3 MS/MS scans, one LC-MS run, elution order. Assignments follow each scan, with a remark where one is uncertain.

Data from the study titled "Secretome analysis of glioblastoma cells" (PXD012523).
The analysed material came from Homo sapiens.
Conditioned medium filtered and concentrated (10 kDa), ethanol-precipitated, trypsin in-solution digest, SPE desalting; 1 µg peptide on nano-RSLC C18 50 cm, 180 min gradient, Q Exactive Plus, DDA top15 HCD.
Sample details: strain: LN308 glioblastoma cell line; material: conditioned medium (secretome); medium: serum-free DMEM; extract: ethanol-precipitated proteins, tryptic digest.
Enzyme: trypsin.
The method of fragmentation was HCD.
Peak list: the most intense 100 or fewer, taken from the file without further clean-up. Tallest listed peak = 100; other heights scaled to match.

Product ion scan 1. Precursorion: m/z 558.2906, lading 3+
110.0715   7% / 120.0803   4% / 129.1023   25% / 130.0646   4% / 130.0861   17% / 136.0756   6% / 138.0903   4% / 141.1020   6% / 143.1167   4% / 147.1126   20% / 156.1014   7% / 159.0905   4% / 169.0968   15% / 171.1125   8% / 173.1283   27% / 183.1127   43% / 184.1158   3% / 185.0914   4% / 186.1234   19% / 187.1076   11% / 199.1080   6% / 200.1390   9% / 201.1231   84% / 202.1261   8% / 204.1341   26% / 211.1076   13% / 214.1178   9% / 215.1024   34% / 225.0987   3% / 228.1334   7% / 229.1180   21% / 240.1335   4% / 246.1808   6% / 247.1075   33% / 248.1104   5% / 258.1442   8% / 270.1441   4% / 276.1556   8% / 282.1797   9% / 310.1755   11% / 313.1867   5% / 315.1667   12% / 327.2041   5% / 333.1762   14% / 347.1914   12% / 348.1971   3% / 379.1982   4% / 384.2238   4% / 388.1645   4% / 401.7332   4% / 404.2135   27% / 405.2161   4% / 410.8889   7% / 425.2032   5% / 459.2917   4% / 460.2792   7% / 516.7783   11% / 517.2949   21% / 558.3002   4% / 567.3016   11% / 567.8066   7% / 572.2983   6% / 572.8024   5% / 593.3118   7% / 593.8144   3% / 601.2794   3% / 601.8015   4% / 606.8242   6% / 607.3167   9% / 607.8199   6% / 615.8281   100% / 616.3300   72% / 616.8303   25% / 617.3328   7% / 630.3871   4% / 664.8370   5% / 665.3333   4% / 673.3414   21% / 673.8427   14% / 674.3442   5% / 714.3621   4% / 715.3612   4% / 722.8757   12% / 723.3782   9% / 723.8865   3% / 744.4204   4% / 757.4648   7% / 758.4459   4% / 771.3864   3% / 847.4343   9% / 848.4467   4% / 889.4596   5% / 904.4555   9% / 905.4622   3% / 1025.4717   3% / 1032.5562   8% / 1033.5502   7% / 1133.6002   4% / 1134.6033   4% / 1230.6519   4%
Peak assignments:
615.83	y10++
201.12	a2
616.33	y10++ isotope
215.10	int(VD)
404.21	y3
616.83	y10++ 2nd isotope
129.10	y1-H2O
229.12	b2
517.29	y4
673.34	y11++
147.11	y1
130.09	y1-NH3
333.18	y2
673.84	y11++ isotope
211.11	b2-H2O
722.88	y12++
315.17	y2-H2O
567.30	y9++
187.11	int(VD-CO)
310.18	b3-H2O
516.78	y8++
723.38	y12++ isotope
200.14	int(NL-CO)
607.32	y10-NH3++
904.46	y7
1032.56	y8
171.11	int(PT-CO)
202.13	a2 isotope
567.81	y9++ isotope
617.33	y10++ 3rd isotope
228.13	int(NL)
199.11	int(PT)
606.82	y10-H2O++
607.82	y10-NH3++ isotope
425.20	b4-H2O
674.34	y11++ 2nd isotope
327.20	int(PTK)
714.36	y12-NH3++
1134.60	y9 isotope
1133.60	y9
405.22	y3 isotope
1230.65	y10
630.39	y5
744.42	y6
388.16	int(C[Carbamidomethyl]NL)
1025.47	b9-H2O
601.28	int(PTKC[Carbamidomethyl]N)
723.89	y12++ 2nd isotope
905.46	y7 isotope
Proposed peptide: EVVDPTKC[Carbamidomethyl]NLLAE[Carbamidomethyl]K
Estimated probability: 55%
Next best: EVVDPTKC[Carbamidomethyl]NLLAEK[Carbamidomethyl] (confidence 15%); none of these (confidence 30%)
The fragments leave the site open.

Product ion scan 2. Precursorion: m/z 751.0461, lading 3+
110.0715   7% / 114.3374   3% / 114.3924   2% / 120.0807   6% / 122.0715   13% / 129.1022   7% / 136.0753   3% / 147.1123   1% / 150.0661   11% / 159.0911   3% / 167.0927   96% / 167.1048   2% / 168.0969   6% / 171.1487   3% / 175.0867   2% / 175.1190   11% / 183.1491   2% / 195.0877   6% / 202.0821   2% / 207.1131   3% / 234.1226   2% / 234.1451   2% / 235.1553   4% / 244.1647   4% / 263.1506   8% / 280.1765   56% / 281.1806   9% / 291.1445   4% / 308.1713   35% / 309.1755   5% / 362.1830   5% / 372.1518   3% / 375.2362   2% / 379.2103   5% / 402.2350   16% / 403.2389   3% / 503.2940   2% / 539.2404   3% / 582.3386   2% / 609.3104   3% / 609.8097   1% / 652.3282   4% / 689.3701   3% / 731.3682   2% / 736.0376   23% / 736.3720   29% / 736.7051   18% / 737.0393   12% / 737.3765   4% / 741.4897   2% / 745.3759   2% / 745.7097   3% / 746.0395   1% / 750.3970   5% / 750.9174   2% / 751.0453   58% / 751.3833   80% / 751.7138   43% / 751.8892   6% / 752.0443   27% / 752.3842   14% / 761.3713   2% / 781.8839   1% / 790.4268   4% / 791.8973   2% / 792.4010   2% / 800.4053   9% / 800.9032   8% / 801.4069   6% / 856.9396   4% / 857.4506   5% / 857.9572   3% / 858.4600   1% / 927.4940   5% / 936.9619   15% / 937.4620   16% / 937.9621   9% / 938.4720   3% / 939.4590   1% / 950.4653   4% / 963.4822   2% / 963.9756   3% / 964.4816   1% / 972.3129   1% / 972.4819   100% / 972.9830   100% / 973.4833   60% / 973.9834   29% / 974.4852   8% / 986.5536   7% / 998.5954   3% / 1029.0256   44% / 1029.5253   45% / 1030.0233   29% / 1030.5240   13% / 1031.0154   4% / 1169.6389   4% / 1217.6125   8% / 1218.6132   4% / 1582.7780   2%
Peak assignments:
972.98	y16++ isotope
972.48	y16++
167.09	a1
751.38	p+++ isotope
973.48	y16++ 2nd isotope
751.05	p+++
280.18	a2
1029.53	y17++ isotope
1029.03	y17++
751.71	p+++ 2nd isotope
308.17	b2
973.98	y16++ 3rd isotope
1030.02	y17++ 2nd isotope
752.04	p+++ 3rd isotope
937.46	y15++ isotope
936.96	y15++
1030.52	y17++ 3rd isotope
175.12	y1
800.41	y13++
937.96	y15++ 2nd isotope
281.18	a2 isotope
800.90	y13++ isotope
1217.61	y10
110.07	immonium H
801.41	y13++ 2nd isotope
168.10	a1 isotope
309.18	b2 isotope
379.21	b3
1218.61	y10 isotope
950.47	y7
856.94	y14++
652.33	b5
790.43	y6
938.47	y15++ 3rd isotope
159.09	immonium W
609.31	y10++
689.37	y5
539.24	b4
963.98	y16-H2O++ isotope
745.71	p-NH3+++ isotope
745.38	p-NH3+++
1582.78	y13-NH3
963.48	y16-H2O++
731.37	b12++
792.40	y13-NH3++ isotope
503.29	y4
375.24	y3
791.90	y13-NH3++
964.48	y16-H2O++ 2nd isotope
609.81	y10++ isotope
746.04	p-NH3+++ 2nd isotope
781.88	b13++
Proposed peptide: H[Carbamidomethyl]LAC[Carbamidomethyl]LPREPGLC[Carbamidomethyl]TWQSLR
Estimated probability: 60%
Next best: [Carbamidomethyl]-HLAC[Carbamidomethyl]LPREPGLC[Carbamidomethyl]TWQSLR (confidence 30%)
The fragments leave the site open.

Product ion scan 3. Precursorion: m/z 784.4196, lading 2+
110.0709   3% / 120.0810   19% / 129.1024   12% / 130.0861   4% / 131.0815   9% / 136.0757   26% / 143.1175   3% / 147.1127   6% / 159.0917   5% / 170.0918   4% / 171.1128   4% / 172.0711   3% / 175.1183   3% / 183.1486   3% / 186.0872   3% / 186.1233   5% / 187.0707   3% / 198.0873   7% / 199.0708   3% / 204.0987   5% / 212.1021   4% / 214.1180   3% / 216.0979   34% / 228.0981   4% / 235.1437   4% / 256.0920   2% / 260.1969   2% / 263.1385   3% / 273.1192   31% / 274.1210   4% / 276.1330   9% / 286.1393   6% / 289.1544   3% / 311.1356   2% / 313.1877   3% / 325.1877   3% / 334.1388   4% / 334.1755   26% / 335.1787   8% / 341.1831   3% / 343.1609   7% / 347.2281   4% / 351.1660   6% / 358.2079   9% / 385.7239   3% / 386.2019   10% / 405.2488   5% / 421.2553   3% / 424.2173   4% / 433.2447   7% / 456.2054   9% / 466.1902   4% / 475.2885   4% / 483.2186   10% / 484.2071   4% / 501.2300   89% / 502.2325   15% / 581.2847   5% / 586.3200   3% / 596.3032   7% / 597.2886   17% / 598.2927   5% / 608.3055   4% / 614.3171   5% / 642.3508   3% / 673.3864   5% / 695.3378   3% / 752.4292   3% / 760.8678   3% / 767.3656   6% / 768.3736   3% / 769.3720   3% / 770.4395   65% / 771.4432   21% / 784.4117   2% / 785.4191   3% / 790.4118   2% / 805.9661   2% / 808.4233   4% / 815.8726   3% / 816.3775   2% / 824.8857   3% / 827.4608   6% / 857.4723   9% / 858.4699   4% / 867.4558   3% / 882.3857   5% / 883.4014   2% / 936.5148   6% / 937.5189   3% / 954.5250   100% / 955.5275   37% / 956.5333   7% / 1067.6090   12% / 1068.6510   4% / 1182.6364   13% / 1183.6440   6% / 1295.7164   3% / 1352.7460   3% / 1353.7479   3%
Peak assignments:
954.53	y10
501.23	b5
770.44	y8
955.53	y10 isotope
216.10	b2
273.12	b3
771.44	y8 isotope
502.23	b5 isotope
1182.64	y12
129.10	y1-H2O
1067.61	y11
483.22	b5-H2O
386.20	b4
358.21	a4
131.08	a1
857.47	y9
343.16	int(GGLD)
596.30	b6-H2O
956.53	y10 2nd isotope
198.09	b2-H2O
147.11	y1
286.14	int(GLD)
1183.64	y12 isotope
936.51	y10-H2O
673.39	y7
614.32	b6
274.12	b3 isotope
424.22	int(PPTGA)
171.11	int(GL)
858.47	y9 isotope
347.23	y3
475.29	y5
130.09	y1-NH3
752.43	y8-H2O
385.72	y8++
1352.75	y14
143.12	int(GL-CO)
1353.75	y14 isotope
586.32	a6
1295.72	y13
937.52	y10-H2O isotope
260.20	y2
Proposed peptide: [Carbamidomethyl]-TGGLDLPSPPTGASLK
Estimated probability: 60%
Next best: none of these (confidence 40%)